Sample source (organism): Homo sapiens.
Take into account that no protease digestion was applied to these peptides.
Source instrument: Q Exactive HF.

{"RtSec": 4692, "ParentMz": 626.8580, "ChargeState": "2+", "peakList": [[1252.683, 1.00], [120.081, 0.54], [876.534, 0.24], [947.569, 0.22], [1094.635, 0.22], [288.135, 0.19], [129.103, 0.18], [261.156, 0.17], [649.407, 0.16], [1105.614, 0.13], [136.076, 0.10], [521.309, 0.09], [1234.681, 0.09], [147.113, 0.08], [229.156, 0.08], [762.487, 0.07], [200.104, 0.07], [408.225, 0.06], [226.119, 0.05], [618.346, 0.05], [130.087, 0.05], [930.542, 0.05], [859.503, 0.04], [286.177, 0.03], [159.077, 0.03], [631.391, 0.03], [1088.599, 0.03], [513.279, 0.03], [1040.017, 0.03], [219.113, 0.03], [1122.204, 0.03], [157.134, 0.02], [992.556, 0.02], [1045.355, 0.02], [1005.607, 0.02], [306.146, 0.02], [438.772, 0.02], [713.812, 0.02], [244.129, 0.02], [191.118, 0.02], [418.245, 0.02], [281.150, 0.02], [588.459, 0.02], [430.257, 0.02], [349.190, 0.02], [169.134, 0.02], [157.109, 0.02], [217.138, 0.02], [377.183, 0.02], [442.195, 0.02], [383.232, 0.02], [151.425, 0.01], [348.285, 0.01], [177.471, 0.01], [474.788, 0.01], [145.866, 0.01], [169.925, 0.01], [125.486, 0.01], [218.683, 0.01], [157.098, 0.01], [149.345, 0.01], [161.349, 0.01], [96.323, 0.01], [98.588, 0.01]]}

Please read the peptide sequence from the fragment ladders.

The 2+ precursor at m/z 626.8580 corresponds to a neutral mass of 1251.701 Da.

y ladder as read from the C-terminus, with water plus a proton (19.018) as the base:
y1 147.113: +128.095 = K
y2 261.156: +114.043 = N
y3 408.225: +147.069 = F
y4 521.309: +113.084 = L/I
y5 649.407: +128.098 = K
y6 762.487: +113.080 = L/I
y7 876.534: +114.047 = N
y8 947.569: +71.035 = A
y9 1094.635: +147.066 = F
Remaining mass between the last y ion and MH+: 158.07 = a gap (could be A + S, or G + T, in either order)

b ladder from the N-terminus, baseline proton = 1.007:
b2 159.077: +158.070 = a gap (could be A + S, or G + T, in either order)
b3 306.146: +147.069 = F
b4 377.183: +71.037 = A
b(n) 992.556: +615.373 = an unresolved gap
MH+ less water exceeds the last b ion by 242.14, corresponding to a gap (could be E + L/I, or K + N, in either order)

Together the steps give (158.070 Da)FANLKLFNK, with each open stretch written as its mass. L stands for leucine or isoleucine, which have the same mass.

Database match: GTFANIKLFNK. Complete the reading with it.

158.070 = GT (calculated 158.069)
The whole peptide comes to 1251.698 Da, against 1251.701 measured.

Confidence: 99%
Fragment matches: [(147.11, "y1"), (261.16, "y2"), (408.23, "y3"), (521.31, "y4"), (649.41, "y5"), (762.49, "y6"), (876.53, "y7"), (438.77, "y7++"), (947.57, "y8"), (1094.64, "y9"), (159.08, "b2"), (306.15, "b3"), (377.18, "b4"), (992.56, "b9"), (129.10, "y1-H2O"), (130.09, "y1-NH3"), (244.13, "y2-NH3"), (859.50, "y7-NH3"), (430.26, "y7-NH3++"), (930.54, "y8-NH3"), (288.14, "b3-H2O"), (1088.60, "b10-H2O"), (349.19, "a4"), (618.35, "prec-NH3++"), (191.12, "internal FA-CO"), (219.11, "internal FA"), (120.08, "Imm-F")]